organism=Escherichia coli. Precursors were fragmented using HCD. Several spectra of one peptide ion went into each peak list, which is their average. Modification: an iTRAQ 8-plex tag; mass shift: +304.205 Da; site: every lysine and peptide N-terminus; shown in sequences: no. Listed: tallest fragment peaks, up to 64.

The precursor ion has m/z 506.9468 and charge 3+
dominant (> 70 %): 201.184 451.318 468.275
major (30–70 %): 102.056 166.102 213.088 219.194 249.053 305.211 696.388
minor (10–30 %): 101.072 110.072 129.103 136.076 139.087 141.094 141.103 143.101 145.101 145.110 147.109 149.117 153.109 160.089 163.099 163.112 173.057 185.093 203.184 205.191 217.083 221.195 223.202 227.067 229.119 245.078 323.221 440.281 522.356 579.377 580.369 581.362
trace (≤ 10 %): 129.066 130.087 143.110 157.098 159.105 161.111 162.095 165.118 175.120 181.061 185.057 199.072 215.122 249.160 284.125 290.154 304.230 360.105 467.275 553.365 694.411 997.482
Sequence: YIDEDGAK
Assignment confidence: 99%
Mods: only the fixed ones | Formula: C53[13C]14H107N15[15N]2O22 | Intensity explained: 34% | From protein: D-alanine--D-alanine ligase A (ddlA, P0A6J8) | Position in protein: 260-267 | Organism: Escherichia coli | Order not shown by the fragments: none
Ions assigned:
102.056 imm(E)
136.076 imm(Y)
305.211 tag ion
360.105 internal DED
440.281 a1
451.318 y1
468.275 b1
522.356 y2
553.365 a2
579.377 y3
581.362 b2
694.411 y4
696.388 b3
997.482 b6